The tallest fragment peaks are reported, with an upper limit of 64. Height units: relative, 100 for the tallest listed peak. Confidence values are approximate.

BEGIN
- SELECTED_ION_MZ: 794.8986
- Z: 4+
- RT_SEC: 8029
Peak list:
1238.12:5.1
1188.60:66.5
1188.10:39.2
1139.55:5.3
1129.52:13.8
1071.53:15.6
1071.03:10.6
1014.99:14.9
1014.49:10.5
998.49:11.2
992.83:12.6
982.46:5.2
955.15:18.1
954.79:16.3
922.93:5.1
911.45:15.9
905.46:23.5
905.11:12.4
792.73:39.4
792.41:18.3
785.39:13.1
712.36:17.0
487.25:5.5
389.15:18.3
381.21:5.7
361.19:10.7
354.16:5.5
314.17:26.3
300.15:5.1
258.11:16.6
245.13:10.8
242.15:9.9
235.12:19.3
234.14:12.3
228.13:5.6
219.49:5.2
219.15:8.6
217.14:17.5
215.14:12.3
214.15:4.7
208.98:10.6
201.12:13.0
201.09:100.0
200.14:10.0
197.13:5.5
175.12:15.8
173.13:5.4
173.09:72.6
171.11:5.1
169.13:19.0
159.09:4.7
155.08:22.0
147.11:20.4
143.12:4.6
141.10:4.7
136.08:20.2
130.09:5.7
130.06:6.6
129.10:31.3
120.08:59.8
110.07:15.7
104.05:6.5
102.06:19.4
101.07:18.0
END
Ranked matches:
1. AELMEQVPHIALFC[Carbamidomethyl]QEN[Deamidated]RPSIPYAFSK	0.50
2. AELMEQVPHIALFC[Carbamidomethyl]Q[Deamidated]ENRPSIPYAFSK	0.30
3. AELMEQVPHIALFC[Carbamidomethyl]QENRPSIPYAFSK selected as M+1	0.10
From protein: Serine/threonine-protein phosphatase 4 regulatory subunit 1 (PPP4R1, Q8TF05) | Organism: Homo sapiens | Neutral mass: 3175.565 Da
Fragment matches, assuming the first: 101.07 Imm-Q | 102.06 Imm-E | 104.05 Imm-M | 110.07 Imm-H | 120.08 Imm-F | 129.10 y1-H2O | 130.09 y1-NH3 | 136.08 Imm-Y | 147.11 y1 | 169.13 int VP-CO | 173.09 a2 | 173.13 int SI-CO | 197.13 int VP | 200.14 int QV-CO | 201.09 b2 | 201.12 int SI | 217.14 int LM-CO | 228.13 int QV | 234.14 y2 | 235.12 int PH | 245.13 int LM | 258.11 int EQ | 314.17 b3 | 381.21 y3 | 389.15 int MEQ | 712.36 y6 | 792.73 y20³⁺ | 911.45 y23³⁺ | 922.93 y15²⁺ | 992.83 y25³⁺ | 1014.99 y17²⁺ | 1071.53 y18²⁺ | 1188.60 y20²⁺ | 1238.12 y21²⁺

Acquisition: The sample material stems from Homo sapiens. Conditions of this sample: strain: primary erythroid progenitor (CFU-E) cells; material: whole cell lysate; clinical group: healthy donor; treatment: unstimulated, growth factor deprived; method: label-free LC-MS/MS, Q Exactive. The protease here was trypsin. Ion dissociation was performed by HCD.